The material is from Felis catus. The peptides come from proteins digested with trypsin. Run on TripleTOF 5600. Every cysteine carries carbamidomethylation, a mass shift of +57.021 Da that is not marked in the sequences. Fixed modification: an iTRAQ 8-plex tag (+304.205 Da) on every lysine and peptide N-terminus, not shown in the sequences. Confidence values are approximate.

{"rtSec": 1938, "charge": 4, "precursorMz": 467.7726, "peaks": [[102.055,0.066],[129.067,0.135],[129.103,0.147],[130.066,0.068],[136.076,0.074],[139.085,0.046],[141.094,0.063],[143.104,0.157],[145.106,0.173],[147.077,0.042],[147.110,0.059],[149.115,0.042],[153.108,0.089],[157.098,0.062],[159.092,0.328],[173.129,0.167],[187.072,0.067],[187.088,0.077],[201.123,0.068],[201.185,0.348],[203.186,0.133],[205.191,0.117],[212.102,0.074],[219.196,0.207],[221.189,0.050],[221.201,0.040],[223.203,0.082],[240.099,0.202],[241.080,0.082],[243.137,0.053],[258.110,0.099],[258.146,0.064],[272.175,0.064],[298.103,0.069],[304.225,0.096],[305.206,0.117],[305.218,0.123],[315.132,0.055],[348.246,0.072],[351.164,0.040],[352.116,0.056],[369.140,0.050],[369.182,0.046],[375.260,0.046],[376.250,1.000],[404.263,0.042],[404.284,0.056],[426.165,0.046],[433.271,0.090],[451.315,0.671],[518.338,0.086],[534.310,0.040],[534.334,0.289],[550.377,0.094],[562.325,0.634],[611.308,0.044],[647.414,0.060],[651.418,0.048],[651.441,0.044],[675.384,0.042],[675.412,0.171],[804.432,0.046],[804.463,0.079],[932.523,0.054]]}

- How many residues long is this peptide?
  11 residues long.

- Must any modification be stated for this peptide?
  Negative.

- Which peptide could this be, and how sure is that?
  * AWIEQEGVTVK	firm, 99%

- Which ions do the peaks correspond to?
  y1 +K at 451.315, y2 +V at 550.377, y3 +T at 651.441, y5^2 +GV at 404.263, b1 +A at 376.250, b2 +W at 562.325, b3 +I at 675.412, b4 +E at 804.463, b5 +Q at 932.523, a2 at 534.334, a3 at 647.414, int GV-CO at 129.103, int GV at 157.098, int VT-CO at 173.129, int EG at 187.072, int VT at 201.123, int EQ-H2O at 240.099, int EQ at 258.110, int GVT at 258.146, int QEG at 315.132, Imm-E at 102.055, Imm-W at 159.092

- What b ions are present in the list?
  b1, b2, b3, b4 and b5.

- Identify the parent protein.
  Annexin (LOC101087010, A0ABI7WPZ0), residues 6 to 16.